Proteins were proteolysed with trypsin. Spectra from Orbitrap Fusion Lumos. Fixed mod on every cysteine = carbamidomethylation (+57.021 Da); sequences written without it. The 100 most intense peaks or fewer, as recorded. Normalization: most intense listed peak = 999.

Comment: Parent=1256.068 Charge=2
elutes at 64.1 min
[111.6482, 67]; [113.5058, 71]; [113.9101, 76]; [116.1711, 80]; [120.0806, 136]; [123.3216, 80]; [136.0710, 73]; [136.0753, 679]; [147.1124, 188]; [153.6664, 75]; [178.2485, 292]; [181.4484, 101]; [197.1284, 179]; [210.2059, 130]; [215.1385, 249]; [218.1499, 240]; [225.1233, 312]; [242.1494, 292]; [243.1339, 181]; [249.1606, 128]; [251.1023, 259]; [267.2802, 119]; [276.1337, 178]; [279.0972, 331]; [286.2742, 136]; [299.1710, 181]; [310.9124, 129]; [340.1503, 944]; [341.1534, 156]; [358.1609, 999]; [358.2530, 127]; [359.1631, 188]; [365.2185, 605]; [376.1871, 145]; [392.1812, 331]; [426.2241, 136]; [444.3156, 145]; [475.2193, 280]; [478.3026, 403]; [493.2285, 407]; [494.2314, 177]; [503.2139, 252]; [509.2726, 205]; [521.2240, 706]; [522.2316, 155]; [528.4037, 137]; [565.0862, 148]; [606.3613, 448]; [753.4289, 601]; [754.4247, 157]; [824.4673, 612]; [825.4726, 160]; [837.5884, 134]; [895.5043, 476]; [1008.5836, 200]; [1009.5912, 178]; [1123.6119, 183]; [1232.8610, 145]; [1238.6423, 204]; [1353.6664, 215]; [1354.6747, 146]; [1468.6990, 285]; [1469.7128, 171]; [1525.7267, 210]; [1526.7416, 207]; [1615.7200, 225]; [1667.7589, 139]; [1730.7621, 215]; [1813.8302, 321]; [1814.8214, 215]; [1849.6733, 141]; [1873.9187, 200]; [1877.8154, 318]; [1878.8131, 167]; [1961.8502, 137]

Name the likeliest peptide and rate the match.
* EIDYIFDM[Oxidation]DDDDLAAFQLFAK (near certain, 99%)

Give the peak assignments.
120.08 [immonium F] | 136.08 [immonium Y] | 147.11 [y1+] | 215.14 [a2+] | 218.15 [y2+] | 225.12 [b2-H2O+] | 242.15 [int QL] | 243.13 [b2+] | 251.10 [int DY-CO] | 276.13 [int FQ] | 279.10 [int DY] | 340.15 [b3-H2O+] | 341.15 [b3-H2O+ iso1] | 358.16 [b3+] | 359.16 [b3+ iso1] | 365.22 [y3+] | 376.19 [int IFD] | 392.18 [int IDY] | 478.30 [y4+] | 493.23 [a4+] | 494.23 [a4+ iso1] | 503.21 [b4-H2O+] | 521.22 [b4+] | 522.23 [b4+ iso1] | 606.36 [y5+] | 753.43 [y6+] | 824.47 [y7+] | 825.47 [y7+ iso1] | 895.50 [y8+] | 1008.58 [y9+] | 1009.59 [y9+ iso1] | 1123.61 [y10+] | 1238.64 [y11+] | 1353.67 [y12+] | 1354.67 [y12+ iso1] | 1468.70 [y13+] | 1469.71 [y13+ iso1] | 1615.72 [y14+] | 1730.76 [y15+] | 1813.83 [y16-CH4SO+] | 1814.82 [y16-CH4SO+ iso1] | 1877.82 [y16+] | 1878.81 [y16+ iso1]

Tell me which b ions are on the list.
b2, b3 and b4.